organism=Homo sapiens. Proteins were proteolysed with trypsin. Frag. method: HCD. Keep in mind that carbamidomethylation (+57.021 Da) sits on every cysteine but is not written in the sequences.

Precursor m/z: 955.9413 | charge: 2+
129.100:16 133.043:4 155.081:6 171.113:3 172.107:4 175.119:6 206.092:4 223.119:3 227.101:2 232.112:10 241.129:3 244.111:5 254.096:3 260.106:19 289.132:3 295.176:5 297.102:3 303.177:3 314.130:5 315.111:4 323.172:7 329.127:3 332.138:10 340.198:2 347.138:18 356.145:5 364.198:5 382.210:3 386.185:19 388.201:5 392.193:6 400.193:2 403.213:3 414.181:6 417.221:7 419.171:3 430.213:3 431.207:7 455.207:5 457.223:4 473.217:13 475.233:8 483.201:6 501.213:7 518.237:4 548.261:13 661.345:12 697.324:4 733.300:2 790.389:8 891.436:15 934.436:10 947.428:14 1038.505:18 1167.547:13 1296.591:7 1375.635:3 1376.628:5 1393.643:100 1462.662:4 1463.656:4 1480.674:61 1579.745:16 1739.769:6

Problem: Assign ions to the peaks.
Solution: 175.12 [y1] | 303.18 [y2] | 417.22 [y3] | 548.26 [y4] | 661.35 [y5] | 790.39 [y6] | 891.44 [y7] | 1038.51 [y8] | 1167.55 [y9] | 1296.59 [y10] | 1393.64 [y11] | 697.32 [y11++] | 1480.67 [y12] | 1579.75 [y13] | 1739.77 [y14] | 172.11 [b1] | 332.14 [b2] | 431.21 [b3] | 518.24 [b4] | 400.19 [y3-NH3] | 1375.64 [y11-H2O] | 1376.63 [y11-NH3] | 1462.66 [y12-H2O] | 1463.66 [y12-NH3] | 314.13 [b2-H2O] | 315.11 [b2-NH3] | 414.18 [b3-NH3] | 501.21 [b4-NH3] | 403.21 [a3] | 947.43 [precursor-NH3++] | 227.10 [internal-PE] | 232.11 [internal-CV-CO] | 260.11 [internal-CV] | 329.13 [internal-CVS-H2O] | 347.14 [internal-CVS] | 356.15 [internal-PEE] | 733.30 [internal-PEEFTE] | 133.04 [imm. C(cam)]

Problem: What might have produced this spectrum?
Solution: [Carbamyl]-KCVSPEEFTEIMNQR (confident, 99%)

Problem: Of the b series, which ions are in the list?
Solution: b1, b2, b3 and b4.

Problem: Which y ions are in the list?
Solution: y1, y2, y3, y4, y5, y6, y7, y8, y9, y10, y11, y12, y13 and y14.